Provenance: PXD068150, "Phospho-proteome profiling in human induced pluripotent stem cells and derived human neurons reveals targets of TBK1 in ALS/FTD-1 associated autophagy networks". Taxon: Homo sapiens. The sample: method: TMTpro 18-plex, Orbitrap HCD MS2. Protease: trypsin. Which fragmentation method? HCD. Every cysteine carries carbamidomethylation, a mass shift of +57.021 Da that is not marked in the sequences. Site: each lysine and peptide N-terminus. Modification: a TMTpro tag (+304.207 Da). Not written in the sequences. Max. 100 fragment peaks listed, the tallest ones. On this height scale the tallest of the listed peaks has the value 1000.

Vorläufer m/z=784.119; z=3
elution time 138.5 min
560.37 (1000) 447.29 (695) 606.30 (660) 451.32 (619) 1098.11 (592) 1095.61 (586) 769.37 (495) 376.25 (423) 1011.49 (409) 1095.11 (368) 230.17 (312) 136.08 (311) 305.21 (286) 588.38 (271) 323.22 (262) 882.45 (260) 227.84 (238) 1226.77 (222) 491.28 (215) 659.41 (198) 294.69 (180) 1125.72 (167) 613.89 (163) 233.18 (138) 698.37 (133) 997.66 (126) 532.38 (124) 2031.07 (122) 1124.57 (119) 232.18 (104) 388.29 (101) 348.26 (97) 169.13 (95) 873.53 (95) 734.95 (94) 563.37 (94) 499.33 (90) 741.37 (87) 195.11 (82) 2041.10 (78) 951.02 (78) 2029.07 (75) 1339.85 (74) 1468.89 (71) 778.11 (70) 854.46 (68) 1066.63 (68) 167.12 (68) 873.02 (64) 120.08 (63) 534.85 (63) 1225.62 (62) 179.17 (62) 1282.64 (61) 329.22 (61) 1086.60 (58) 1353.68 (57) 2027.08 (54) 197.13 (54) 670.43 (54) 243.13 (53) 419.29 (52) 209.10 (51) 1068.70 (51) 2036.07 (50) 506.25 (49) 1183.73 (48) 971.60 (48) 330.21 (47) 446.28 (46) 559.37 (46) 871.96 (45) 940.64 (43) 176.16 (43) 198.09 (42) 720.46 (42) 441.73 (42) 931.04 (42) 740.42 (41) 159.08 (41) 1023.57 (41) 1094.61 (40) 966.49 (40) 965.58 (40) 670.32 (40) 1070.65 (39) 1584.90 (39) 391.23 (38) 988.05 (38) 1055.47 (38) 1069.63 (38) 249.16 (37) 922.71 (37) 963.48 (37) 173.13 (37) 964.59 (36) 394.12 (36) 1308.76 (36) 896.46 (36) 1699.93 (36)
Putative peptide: ADDYIEITGAGGKK, near certain
Monoisotopic mass: 2349.3362 Da
Explained intensity: 43%
Bonds covered: 12 of 13
From protein: Deoxynucleoside triphosphate triphosphohydrolase SAMHD1 (SAMHD1, Q9Y3Z3)
Position in protein: 393-406
Neutral mass: 2349.335 Da
Order not shown by the fragments: G12-K13
Assignments: 136.08 [immonium Y] | 305.21 [cleaved tag] | 348.26 [a1] | 376.25 [b1] | 394.12 [DDY internal] | 451.32 [y1] | 491.28 [b2] | 499.33 [y4 2+] | 534.85 [y5 2+] | 563.37 [y6 2+] | 606.30 [b3] | 613.89 [y7 2+] | 670.43 [y8 2+] | 734.95 [y9 2+] | 741.37 [a4] | 769.37 [b4] | 778.11 [precursor-H2O 3+] | 854.46 [a5] | 873.02 [y11 2+] | 873.53 [y11 2+ isotope] | 882.45 [b5] | 940.64 [y3] | 988.05 [y13 2+] | 997.66 [y4] | 1011.49 [b6] | 1068.70 [y5] | 1124.57 [b7] | 1125.72 [y6] | 1225.62 [b8] | 1226.77 [y7] | 1282.64 [b9] | 1339.85 [y8] | 1353.68 [b10] | 1468.89 [y9]